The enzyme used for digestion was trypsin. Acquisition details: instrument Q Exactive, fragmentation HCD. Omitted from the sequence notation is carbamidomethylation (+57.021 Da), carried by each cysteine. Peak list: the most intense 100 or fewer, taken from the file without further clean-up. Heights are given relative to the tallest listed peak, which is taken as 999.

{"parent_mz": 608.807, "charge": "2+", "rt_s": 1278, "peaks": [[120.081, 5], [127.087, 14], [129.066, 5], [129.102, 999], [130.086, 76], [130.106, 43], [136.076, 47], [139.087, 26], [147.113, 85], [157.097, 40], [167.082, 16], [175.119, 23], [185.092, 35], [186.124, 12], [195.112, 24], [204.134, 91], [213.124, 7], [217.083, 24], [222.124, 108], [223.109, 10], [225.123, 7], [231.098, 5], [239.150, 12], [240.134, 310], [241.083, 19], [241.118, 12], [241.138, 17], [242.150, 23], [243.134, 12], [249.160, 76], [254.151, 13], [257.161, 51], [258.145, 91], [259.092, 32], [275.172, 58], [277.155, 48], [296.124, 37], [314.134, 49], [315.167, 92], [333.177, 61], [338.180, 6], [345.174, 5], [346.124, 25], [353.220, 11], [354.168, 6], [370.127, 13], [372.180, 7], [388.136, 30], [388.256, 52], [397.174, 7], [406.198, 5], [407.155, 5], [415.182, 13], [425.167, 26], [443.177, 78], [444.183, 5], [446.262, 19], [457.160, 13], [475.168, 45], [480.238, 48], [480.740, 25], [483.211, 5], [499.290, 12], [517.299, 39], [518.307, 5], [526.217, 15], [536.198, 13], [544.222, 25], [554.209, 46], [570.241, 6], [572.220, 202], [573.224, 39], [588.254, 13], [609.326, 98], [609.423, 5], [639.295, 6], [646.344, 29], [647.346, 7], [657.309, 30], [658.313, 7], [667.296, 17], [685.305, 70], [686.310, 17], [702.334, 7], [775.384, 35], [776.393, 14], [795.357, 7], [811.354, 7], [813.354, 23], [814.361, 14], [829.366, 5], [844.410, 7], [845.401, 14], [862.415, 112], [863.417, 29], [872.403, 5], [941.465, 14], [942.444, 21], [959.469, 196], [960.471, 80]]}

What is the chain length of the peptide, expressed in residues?
Peptide length = 10 residues.

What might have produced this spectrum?
EKPSEEEIQK
Probability correct: 99%

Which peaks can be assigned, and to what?
y1-H2O (129.10), y1-NH3 (130.09), y1-H2O+i (130.11), y1 (147.11), b2-H2O (240.13), b2-NH3 (241.12), b2-H2O+i (241.14), y2-H2O (257.16), b2 (258.15), y2 (275.17), internal PSE-H2O (296.12), internal PSE (314.13), internal SEE (346.12), internal EEE-H2O (370.13), internal EEE (388.14), y3 (388.26), b7^2 (415.18), internal PSEE (443.18), internal PSEE+i (444.18), internal SEEE (475.17), y8^2 (480.24), y8^2+i (480.74), y4-H2O (499.29), y4 (517.30), y4+i (518.31), internal PSEEE (572.22), internal PSEEE+i (573.22), y5 (646.34), y5+i (647.35), internal PSEEEI (685.31), internal PSEEEI+i (686.31), y6 (775.38), y6+i (776.39), b7-H2O (811.35), b7 (829.37), y7-H2O (844.41), y7 (862.42), y7+i (863.42), y8-H2O (941.47), b8 (942.44), y8 (959.47), y8+i (960.47)